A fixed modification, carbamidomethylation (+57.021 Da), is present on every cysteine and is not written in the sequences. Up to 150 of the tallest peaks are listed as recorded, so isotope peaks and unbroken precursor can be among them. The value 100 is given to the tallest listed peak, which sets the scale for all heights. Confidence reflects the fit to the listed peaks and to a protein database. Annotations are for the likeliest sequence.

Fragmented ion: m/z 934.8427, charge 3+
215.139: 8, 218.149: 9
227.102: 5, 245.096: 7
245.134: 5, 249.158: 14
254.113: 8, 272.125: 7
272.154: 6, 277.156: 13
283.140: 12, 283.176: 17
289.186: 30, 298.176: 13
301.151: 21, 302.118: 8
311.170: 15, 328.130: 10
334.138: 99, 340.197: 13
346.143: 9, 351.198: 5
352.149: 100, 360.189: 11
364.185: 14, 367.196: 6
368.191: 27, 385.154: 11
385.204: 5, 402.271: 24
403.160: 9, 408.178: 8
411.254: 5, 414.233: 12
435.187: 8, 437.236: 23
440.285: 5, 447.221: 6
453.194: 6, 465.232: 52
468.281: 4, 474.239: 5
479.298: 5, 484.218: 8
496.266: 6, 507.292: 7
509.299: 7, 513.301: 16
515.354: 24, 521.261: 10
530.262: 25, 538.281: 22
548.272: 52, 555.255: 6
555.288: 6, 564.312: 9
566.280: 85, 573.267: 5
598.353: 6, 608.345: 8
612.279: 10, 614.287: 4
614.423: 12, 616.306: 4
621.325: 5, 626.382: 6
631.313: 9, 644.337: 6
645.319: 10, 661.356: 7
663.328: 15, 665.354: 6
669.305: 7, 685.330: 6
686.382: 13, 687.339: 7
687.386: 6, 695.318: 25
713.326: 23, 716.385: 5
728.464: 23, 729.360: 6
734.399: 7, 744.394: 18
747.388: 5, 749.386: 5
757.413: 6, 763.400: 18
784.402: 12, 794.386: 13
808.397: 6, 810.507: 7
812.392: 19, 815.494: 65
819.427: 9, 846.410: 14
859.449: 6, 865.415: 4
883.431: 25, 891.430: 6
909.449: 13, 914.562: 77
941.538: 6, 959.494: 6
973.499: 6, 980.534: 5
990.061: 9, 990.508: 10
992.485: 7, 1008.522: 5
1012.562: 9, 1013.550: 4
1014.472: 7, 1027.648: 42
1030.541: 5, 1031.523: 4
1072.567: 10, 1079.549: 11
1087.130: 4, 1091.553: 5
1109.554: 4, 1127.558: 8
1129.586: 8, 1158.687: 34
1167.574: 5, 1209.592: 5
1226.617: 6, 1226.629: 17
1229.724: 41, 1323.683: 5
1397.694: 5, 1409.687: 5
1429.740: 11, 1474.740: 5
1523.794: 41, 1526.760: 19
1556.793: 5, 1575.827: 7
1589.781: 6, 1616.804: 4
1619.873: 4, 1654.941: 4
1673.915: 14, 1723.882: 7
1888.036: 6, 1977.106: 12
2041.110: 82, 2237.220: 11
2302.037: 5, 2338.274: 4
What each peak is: 352.149 is b3+ | 334.138 is b3-H2O+ | 566.280 is b5+ | 2041.110 is y21+ | 914.562 is y9+ | 815.494 is y8+ | 548.272 is b5-H2O+ | 465.232 is b4+ | 1027.648 is y10+ | 1229.724 is y12+ | 1158.687 is y11+ | 289.186 is y3+ | 368.191 is internal PGGVG | 402.271 is y4+ | 515.354 is y5+ | 437.236 is a4+ | 728.464 is y7+ | 538.281 is a5+ | 301.151 is internal VSN | 744.394 is b7-H2O+ | 1226.629 is b13+ | 663.328 is b6+ | 311.170 is internal VPGG | 364.185 is internal SYI | 1673.915 is y16+ | 298.176 is internal TPV | 1977.106 is y21-CH4SO+ | 614.423 is y6+ | 414.233 is internal LVSN | 283.140 is internal VSN-H2O | 2237.220 is y23+ | 645.319 is b6-H2O+ | 1072.567 is b11+ | 328.130 is internal PM[Oxidation]T-H2O | 403.160 is internal GPM[Oxidation]T | 346.143 is internal PM[Oxidation]T | 218.149 is y2+ | 1129.586 is b12+ | 302.118 is internal GPM[Oxidation] | 215.139 is internal IT | 245.096 is internal PM[Oxidation] | 507.292 is internal PVPGGV | 447.221 is b4-H2O+ | 973.499 is b10+ | 859.449 is b8+ | 440.285 is internal NVLL | 2338.274 is y24+
Putative IDs:
  TSYITPVPGGVGPM[Oxidation]TVAMLVSNVLLAAK, firm, 98%
Modified residues: oxidation on M14; Elemental formula: C126H212N30O37S2; Calculated monoisotopic mass: 2801.5071 Da; Error: -0.3 ppm; Matched intensity: 58%; Backbone bonds with an ion: 21 of 27; Protein: C-1-tetrahydrofolate synthase, mitochondrial (MIS1, P09440); Species: Saccharomyces cerevisiae

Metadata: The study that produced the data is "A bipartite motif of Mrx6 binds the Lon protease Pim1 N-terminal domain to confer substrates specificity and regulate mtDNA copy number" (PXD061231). Species sampled: Saccharomyces cerevisiae. Sample details: material: mitochondria. Proteins were subjected to digestion with trypsin. The mass spectrometer used for acquisition was impact II. Charge deconvolution was applied to those fragments whose charge was readable.